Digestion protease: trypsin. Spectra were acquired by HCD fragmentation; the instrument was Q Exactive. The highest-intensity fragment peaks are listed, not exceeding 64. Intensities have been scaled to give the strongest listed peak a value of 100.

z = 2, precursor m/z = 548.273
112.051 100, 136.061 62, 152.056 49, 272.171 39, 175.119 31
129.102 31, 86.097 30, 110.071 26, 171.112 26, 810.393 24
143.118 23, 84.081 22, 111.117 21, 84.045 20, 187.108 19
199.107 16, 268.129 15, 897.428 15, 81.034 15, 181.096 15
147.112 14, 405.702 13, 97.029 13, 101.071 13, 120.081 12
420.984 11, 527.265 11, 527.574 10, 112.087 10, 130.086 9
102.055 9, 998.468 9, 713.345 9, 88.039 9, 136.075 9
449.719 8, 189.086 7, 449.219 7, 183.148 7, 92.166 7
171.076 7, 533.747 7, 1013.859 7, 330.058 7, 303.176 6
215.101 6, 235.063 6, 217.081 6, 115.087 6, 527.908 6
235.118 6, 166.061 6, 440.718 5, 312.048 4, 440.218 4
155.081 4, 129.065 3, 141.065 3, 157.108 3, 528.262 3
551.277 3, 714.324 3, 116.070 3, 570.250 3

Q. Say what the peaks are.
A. y1+ = 175.12, y2+ = 303.18, y4+ = 527.27, y5+ = 713.35, y6+ = 810.39, y6++ = 405.70, y7+ = 897.43, y7++ = 449.22, y8+ = 998.47, b2+ = 199.11, y1-H2O+ = 157.11, y7-H2O++ = 440.22, b2-H2O+ = 181.10, b3-H2O+ = 268.13, a2+ = 171.11, immonium Q-NH3 = 84.05, immonium Q = 101.07, immonium H = 110.07, immonium R-NH3 = 112.09, y7++ 13C = 449.72

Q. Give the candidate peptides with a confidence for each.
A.
1) PTSPWSHQR, 99%